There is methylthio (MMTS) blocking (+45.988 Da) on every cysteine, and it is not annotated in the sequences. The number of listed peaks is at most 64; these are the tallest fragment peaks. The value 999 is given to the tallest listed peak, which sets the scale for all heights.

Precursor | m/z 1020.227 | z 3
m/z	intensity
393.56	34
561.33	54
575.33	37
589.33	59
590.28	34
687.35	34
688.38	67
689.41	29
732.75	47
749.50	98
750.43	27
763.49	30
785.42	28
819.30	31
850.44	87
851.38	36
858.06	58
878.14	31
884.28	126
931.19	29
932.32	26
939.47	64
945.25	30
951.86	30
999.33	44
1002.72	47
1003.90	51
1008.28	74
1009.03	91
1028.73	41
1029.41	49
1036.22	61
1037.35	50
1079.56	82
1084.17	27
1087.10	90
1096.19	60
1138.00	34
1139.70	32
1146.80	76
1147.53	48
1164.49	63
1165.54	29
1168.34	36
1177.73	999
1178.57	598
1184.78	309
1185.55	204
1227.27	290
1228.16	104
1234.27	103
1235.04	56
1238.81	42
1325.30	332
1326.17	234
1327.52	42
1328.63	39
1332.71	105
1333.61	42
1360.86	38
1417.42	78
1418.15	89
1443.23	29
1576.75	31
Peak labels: {"y7": 749.50, "y8 +T": 850.44, "y11 +QSV": 1164.49, "y12 +Y": 1327.52, "y20(2+)": 1079.56, "y22(2+) +PV": 1177.73, "y23(2+) +V": 1227.27, "y25(2+) +PV": 1325.30, "y26(2+) +A": 1360.86, "y27(2+) +I": 1417.42, "b10": 1002.72, "b6-NH3": 589.33, "b7-H2O": 687.35, "b7-NH3": 688.38, "b9-NH3 or y25(3+)": 884.28, "b7-NH3+i": 689.41, "y7+i": 750.43, "y8+i": 851.38, "y11+i": 1165.54, "y12+i": 1328.63}
Peptide: QPIAPVVPVTPAPEVVHYQSVTPSPPPVR
Posterior probability: 99%
Formula: C142H224N36O39
Theoretical neutral mass: 3057.6651 Da
Bond coverage: 11 of 28
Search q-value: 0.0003
Observed mass: 3057.659 Da

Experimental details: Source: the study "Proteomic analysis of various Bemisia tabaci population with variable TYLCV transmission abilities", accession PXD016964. The sample was obtained from Bemisia tabaci. The sample: material: whole adult insects; medium: cotton seedlings. The digestion used trypsin. The mass spectrometer used for acquisition was LTQ Orbitrap Velos. MS2 resolution: low (0.5 m/z tolerance).